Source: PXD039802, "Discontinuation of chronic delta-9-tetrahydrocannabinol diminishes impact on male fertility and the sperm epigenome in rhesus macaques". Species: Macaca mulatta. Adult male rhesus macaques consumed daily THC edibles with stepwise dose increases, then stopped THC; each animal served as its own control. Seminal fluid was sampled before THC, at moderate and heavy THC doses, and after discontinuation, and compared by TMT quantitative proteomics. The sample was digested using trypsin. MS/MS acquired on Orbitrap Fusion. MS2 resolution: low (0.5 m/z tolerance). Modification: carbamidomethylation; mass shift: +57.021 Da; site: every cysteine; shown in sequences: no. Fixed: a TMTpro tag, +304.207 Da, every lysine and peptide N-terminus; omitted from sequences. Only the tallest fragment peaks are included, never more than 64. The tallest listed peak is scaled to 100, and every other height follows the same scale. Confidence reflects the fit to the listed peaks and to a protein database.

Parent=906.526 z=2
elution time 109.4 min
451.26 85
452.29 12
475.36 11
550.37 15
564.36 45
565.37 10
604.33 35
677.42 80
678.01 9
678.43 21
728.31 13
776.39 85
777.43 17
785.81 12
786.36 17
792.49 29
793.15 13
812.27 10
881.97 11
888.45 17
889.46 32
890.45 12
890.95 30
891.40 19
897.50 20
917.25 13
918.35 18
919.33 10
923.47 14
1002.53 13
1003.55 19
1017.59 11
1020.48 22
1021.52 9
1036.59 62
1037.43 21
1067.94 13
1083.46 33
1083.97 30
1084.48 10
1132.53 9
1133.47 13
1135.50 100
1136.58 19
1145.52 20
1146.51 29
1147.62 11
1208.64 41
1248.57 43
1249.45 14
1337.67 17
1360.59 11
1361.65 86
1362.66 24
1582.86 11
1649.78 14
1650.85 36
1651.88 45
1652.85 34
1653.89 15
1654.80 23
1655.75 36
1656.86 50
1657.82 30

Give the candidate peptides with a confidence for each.
GIEGDLMDLIK (0.99)

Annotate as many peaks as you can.
y1 = 451.26, y2 = 564.36, y3 = 677.42, y4 = 792.49, y5 = 923.47, y6 = 1036.59, y8 = 1208.64, y9 = 1337.67, b2 = 475.36, b3 = 604.33, b5 = 776.39, b6 = 889.46, b7 = 1020.48, b8 = 1135.50, b9 = 1248.57, b10 = 1361.65, b7-H2O = 1002.53, p-H2O 2+ = 897.50, y1 isotope = 452.29, y2 isotope = 565.37, b5 isotope = 777.43, b6 isotope = 890.45, b7 isotope = 1021.52, y6 isotope = 1037.43, b8 isotope = 1136.58, b9 isotope = 1249.45, b10 isotope = 1362.66

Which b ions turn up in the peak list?
b2, b3, b5, b6, b7, b8, b9 and b10.

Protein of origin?
Serine/threonine-protein phosphatase CPPED1 (CPPED1, H9FWQ7), residues 302 to 312; number of other genes with the same peptide: 1.

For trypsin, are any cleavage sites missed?
It has none.